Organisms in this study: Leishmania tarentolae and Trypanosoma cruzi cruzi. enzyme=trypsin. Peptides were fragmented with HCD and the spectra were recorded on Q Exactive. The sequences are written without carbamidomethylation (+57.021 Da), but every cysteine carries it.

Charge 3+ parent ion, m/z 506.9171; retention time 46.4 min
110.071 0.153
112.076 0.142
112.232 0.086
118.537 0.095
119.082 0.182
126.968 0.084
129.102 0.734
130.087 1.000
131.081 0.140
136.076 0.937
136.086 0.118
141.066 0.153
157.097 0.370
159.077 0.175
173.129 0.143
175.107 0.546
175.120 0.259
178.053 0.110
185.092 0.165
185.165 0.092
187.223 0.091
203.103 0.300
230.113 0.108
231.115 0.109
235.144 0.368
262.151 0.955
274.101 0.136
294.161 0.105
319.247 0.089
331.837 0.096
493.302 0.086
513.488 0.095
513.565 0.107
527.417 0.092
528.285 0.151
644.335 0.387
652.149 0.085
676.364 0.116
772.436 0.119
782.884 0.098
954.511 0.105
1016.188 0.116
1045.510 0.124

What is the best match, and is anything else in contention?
{"TTDGVSGEKGPLN(+0.98)SR": "very strong, 98%"}

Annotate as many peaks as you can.
262.15 -> y(2), 175.11 -> a(2), 644.34 -> y(6), 203.10 -> b(2), 175.12 -> y(1), 185.09 -> b(2)-H2O, 274.10 -> internal TDG, 772.44 -> y(7), 294.16 -> y(5)++